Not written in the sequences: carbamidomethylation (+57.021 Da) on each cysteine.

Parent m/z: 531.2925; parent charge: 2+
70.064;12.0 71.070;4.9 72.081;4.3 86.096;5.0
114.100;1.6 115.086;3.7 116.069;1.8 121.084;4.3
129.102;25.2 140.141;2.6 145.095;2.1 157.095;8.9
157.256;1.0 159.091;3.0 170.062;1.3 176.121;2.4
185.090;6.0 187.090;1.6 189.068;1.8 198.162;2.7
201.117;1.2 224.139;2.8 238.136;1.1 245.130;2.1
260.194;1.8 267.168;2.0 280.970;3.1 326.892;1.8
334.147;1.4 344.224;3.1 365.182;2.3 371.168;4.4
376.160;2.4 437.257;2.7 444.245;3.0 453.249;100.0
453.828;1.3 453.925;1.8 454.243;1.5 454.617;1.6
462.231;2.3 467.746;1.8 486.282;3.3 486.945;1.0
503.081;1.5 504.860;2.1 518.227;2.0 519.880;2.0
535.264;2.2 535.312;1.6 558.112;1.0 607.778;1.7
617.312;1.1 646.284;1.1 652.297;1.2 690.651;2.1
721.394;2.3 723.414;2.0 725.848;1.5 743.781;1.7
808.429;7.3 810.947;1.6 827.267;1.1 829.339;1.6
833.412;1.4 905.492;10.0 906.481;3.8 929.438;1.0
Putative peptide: GVPSWFQIK (0.90)
PTMs: none
Monoisotopic mass: 1060.5706 Da
Matched intensity: 65%
Annotated peaks:
ion	m/z
y7^2	453.249
a2	129.102
P immonium	70.064
y7	905.492
b2	157.095
y6	808.429
int(PS)	185.090
L/I immonium	86.096
int(PSW)	371.168
V immonium	72.081
W immonium	159.091
y7-H2O^2	444.245
y5	721.394
y2	260.194
y4	535.312

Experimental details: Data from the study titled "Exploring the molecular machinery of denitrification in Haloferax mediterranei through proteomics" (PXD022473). Sample species: Haloferax mediterranei ATCC 33500. Sample conditions: strain: R-4 (ATCC 33500); material: membrane fraction (detergent micelles); genotype: wild type; treatment: anaerobic with 50 mM nitrate (denitrifying); time: 6 days anaerobic incubation; medium: 20% salt water with 0.5% yeast extract; extract: Triton X-100 solubilised membrane proteins; method: reversed-phase peptide LC, positive ESI QTOF, Auto MS/MS. Proteins were digested with trypsin. Precursor fragmentation: CID.